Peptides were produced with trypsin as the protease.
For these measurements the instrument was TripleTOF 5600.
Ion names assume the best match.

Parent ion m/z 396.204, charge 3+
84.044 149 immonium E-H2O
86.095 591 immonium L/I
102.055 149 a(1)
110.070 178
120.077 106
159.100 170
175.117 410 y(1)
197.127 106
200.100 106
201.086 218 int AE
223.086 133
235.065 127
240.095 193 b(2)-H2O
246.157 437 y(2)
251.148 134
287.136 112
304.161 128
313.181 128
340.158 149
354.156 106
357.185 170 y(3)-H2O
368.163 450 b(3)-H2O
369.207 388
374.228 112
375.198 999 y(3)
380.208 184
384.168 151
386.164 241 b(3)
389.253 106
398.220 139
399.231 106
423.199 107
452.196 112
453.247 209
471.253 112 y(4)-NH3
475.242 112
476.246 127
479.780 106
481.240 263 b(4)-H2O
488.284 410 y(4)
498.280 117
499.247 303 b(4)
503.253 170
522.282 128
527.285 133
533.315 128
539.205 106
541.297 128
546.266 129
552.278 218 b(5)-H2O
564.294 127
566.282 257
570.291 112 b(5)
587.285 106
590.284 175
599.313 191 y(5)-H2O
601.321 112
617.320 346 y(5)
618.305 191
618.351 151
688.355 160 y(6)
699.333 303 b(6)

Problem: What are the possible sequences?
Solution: EQQLAEIEAR 99%

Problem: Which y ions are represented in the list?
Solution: y1, y2, y3, y4, y5 and y6.